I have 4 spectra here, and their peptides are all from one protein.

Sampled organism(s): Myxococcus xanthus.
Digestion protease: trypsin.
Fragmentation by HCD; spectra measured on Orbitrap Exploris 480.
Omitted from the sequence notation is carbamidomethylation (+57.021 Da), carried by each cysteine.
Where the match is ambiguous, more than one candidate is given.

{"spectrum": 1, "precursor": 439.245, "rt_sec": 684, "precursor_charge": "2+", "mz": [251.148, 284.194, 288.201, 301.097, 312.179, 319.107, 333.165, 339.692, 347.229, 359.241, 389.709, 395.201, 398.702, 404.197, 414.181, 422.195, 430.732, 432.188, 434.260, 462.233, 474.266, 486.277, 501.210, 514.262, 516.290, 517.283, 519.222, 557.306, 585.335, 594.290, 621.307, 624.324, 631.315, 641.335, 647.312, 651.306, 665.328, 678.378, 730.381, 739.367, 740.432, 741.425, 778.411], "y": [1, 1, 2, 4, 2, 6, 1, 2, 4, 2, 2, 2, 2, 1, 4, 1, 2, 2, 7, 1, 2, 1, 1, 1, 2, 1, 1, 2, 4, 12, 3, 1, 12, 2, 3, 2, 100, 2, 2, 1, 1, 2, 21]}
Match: VIACSLSK - almost certain
Annotated peaks:
665.33  y6
778.41  y7
594.29  y5
434.26  y4
319.11  internal ACS
347.23  y3
301.10  internal ACS-H2O
647.31  y6-H2O
432.19  internal IACS
389.71  y7++
430.73  precursor-NH3++
333.17  y6++
284.19  b3

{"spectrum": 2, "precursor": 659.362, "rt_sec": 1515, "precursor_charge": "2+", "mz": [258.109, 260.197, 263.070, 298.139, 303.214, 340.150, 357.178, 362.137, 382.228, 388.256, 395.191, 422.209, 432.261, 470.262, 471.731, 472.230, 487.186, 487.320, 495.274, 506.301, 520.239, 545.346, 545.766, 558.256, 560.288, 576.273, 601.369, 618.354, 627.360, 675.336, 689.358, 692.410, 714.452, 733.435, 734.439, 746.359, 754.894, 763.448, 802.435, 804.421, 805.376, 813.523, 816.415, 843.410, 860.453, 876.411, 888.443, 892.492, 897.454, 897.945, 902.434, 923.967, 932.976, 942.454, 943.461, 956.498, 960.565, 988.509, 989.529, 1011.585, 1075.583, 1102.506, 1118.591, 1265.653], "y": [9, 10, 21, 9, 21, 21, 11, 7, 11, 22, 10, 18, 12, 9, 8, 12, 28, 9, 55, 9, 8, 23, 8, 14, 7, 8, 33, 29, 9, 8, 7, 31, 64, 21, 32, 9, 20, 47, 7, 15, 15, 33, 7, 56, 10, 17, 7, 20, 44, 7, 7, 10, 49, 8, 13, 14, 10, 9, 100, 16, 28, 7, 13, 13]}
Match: EIDM[Oxidation]VLNVGALK - highly likely
Annotated peaks:
714.45  y7
813.52  y8
601.37  y6
1075.58  y10
487.19  b4-H2O
388.26  y4
340.15  b3-H2O
1011.59  y10-CH4SO
260.20  y2
960.57  y9
487.32  y5
627.36  precursor-CH4SO++
362.14  internal DM[Oxidation]V
Likely co-fragmented peptide: IAGEVKDFEPEAFIEKR (3+), giving y2 303.21, b5 470.26, y4 545.35, y5 692.41, y6 763.45, b8 860.45, y7 892.49, y9 1118.59, y10 1265.65

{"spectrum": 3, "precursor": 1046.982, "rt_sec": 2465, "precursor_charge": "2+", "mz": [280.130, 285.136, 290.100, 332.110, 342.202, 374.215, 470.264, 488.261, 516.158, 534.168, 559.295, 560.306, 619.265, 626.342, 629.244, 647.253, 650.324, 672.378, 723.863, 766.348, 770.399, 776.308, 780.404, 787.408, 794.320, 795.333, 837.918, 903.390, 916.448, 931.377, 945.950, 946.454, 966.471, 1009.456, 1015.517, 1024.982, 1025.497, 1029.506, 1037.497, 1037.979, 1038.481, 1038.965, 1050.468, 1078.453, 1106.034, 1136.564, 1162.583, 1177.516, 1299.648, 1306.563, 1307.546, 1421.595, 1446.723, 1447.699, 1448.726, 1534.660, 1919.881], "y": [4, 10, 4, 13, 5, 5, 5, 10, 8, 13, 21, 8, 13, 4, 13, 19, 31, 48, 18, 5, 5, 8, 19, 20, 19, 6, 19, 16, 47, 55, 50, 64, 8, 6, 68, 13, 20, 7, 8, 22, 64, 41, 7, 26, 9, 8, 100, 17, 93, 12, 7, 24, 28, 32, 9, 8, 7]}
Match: SDSEDLFHFVEDIANQAR - almost certain
Annotated peaks:
1162.58  y10
1299.65  y11
1015.52  y9
946.45  y16++ 13C
1038.48  precursor-NH3++
931.38  b8
945.95  y16++
672.38  y6
916.45  y8
650.32  y11++
1446.72  y12
1078.45  b9
1421.60  b12
1037.98  precursor-H2O++
559.30  y5
787.41  y7
647.25  b6
794.32  b7
837.92  y14++
780.40  y13++
723.86  y12++
1177.52  b10
903.39  a8
534.17  b5
629.24  b6-H2O
332.11  internal DSE
1306.56  b11
285.14  internal FH
488.26  y4
1534.66  b13
516.16  b5-H2O
776.31  b7-H2O
374.22  y3
290.10  b3

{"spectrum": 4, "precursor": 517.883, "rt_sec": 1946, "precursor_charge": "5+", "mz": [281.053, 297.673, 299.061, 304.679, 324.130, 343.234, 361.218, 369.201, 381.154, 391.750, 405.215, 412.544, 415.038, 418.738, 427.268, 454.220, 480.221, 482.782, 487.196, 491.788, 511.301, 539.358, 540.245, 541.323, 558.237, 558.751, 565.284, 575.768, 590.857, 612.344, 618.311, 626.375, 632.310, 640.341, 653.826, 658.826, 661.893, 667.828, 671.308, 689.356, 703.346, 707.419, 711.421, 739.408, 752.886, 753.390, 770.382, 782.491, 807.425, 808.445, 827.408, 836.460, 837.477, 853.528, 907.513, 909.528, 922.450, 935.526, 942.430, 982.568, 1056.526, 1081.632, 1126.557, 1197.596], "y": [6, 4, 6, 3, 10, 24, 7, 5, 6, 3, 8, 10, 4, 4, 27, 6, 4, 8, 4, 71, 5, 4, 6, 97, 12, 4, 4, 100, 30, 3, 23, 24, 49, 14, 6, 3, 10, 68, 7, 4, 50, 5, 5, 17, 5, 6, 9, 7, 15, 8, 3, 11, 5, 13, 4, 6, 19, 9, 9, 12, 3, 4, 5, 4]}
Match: AHDYALVHQDIAAVVEASRPVPVK - almost certain
Annotated peaks:
575.77  b10++
541.32  y10++
491.79  y9++
667.83  b12++
703.35  b13++
632.31  b11++
590.86  y11++
427.27  y8++
343.23  y3
626.38  y12++
853.53  y8
982.57  y9
558.24  b5
661.89  y13++
324.13  b3
770.38  b7
482.78  y9-H2O++
361.22  y10+++
671.31  b6
782.49  y7
381.15  internal HQD
753.39  b14++ 13C
454.22  b8++
752.89  b14++
539.36  y5
487.20  b4
1081.63  y10
480.22  internal VHQD
658.83  b12-H2O++
391.75  y7++

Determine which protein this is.
Deoxyribose-phosphate aldolase (deoC, A0A7Y4IIG1).

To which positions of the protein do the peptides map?
SDSEDLFHFVEDIANQAR (2-19), EIDMVLNVGALK (140-151), AHDYALVHQDIAAVVEASRPVPVK (152-175), VIACSLSK (189-196).

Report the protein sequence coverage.
62 of 273 amino acid residues (23%).